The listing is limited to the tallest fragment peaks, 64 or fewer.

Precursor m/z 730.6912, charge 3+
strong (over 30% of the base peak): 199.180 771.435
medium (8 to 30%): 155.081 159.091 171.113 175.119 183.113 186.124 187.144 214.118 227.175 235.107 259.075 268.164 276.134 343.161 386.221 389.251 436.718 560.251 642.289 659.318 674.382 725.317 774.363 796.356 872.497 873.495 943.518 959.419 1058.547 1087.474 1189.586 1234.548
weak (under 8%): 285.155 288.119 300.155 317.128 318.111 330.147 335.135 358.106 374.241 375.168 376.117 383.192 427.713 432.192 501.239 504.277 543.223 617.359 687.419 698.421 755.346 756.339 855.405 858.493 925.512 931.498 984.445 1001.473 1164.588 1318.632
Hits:
#1 QM[Oxidation]VGQVNVEMDATPGIDLTR, probability 0.99
Mods: oxidation on M2; Formula: C90H152N26O33S2; Calculated mass: 2189.0457 Da; Explained intensity: 58%; Backbone bonds with an ion: 14 of 19; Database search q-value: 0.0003; Protein: IF rod domain-containing protein (KRT13, A0A3Q1LJB2); Protein's organism: Bos taurus; Measured neutral mass: 2189.052 Da; Residues the ladder does not order: Q1-V3, N7-V8, A12-T13, L18-T19
Peak annotations: 175.119 y1+, 389.251 y3+, 504.277 y4+, 617.359 y5+, 674.382 y6+, 771.435 y7+, 386.221 y7++, 943.518 y9+, 1058.547 y10+, 1189.586 y11+, 1318.632 y12+, 375.168 b3+, 432.192 b4+, 560.251 b5+, 659.318 b6+, 1001.473 b9+, 186.124 y3-H2O++, 925.512 y9-H2O+, 259.075 b2-NH3+, 543.223 b5-NH3+, 642.289 b6-NH3+, 755.346 b7-H2O+, 756.339 b7-NH3+, 855.405 b8-NH3+, 984.445 b9-NH3+, 155.081 internal PG, 171.113 internal GI, 214.118 internal VN, 268.164 internal PGI, 285.155 internal VGQ, 288.119 internal DAT, 318.111 internal MDA, 343.161 internal NVE, 358.106 internal EMD-H2O, 376.117 internal EMD, 383.192 internal PGID

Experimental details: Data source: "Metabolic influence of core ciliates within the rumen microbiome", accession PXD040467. The sample under study is from Bos taurus. The sample: material: rumen fluid; extract: SDS lysate, in-gel tryptic digest. Cleaved with trypsin. Instrument | Q Exactive HF.